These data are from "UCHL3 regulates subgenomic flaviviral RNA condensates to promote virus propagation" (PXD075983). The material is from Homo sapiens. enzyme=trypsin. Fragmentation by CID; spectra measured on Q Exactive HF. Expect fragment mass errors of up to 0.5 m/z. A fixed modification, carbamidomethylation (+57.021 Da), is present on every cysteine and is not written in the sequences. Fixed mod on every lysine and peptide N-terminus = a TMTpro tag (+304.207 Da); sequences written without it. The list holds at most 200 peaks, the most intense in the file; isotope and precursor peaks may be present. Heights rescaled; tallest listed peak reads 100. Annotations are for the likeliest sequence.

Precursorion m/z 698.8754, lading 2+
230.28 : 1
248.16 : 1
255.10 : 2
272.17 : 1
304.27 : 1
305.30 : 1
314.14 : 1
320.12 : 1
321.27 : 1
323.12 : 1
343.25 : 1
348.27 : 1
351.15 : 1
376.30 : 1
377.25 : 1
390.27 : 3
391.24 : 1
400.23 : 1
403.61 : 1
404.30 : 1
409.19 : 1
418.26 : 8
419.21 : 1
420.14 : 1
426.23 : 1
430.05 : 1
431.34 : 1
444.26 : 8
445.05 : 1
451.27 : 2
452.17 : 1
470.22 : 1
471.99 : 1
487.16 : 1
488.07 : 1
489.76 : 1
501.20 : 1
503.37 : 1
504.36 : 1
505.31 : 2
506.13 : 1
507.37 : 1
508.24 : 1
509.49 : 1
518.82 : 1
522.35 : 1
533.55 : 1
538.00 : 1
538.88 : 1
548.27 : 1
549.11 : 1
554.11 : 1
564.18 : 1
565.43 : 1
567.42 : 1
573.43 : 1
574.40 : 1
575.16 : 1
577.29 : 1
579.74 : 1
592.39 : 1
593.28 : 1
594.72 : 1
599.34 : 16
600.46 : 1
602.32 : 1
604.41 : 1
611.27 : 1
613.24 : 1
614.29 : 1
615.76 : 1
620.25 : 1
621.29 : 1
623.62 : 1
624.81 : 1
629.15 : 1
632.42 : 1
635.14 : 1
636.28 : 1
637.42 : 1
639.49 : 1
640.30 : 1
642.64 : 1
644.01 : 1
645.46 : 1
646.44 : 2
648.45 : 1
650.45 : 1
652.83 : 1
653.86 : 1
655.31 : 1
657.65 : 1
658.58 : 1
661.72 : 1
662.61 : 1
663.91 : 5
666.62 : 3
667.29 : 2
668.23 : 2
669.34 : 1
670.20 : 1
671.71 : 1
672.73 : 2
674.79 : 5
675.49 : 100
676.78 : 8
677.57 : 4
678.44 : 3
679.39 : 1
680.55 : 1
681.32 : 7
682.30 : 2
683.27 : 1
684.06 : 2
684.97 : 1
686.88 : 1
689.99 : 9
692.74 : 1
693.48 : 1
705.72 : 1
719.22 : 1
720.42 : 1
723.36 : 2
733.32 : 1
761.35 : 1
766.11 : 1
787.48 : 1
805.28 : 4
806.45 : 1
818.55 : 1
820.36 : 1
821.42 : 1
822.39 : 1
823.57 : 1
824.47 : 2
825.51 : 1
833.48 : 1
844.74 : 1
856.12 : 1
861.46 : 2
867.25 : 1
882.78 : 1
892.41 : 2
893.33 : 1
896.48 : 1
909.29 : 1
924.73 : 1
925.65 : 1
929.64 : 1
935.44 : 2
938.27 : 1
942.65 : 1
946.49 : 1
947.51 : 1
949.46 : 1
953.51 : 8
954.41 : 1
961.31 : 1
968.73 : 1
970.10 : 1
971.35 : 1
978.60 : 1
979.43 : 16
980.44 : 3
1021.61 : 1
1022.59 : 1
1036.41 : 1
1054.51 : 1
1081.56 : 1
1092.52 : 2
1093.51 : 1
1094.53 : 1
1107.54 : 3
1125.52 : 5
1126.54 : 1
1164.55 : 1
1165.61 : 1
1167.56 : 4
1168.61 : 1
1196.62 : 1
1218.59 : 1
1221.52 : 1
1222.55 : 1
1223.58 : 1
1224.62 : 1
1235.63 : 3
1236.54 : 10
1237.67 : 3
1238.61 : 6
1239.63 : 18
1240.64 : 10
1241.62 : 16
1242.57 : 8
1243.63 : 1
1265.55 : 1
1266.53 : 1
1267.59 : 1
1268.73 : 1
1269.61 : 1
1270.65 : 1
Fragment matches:
  390.27 a1
  418.26 b1
  419.21 b1 iso1
  444.26 y4
  505.31 b2
  506.13 b2 iso1
  689.99 prec-H2O++
  805.28 y7
  824.47 b5
  825.51 b5 iso1
  892.41 y8
  893.33 y8 iso1
  953.51 b6
  954.41 b6 iso1
  979.43 y9
  980.44 y9 iso1
  1107.54 b8-H2O
  1125.52 b8
  1126.54 b8 iso1
Matches:
  ISSMTETAPR, probability 0.99
Modified residues: only the fixed ones
Calculated mass: 1395.7353 Da
Matched intensity: 18%
Bonds covered: 6 of 9
Protein match: Isoform 4 of Host cell factor 1 (HCFC1, P51610-4)
Protein positions: 1501-1510
Observed mass: 1395.736 Da
Residues the ladder does not order: M4-T5, T7-A8, P9-R10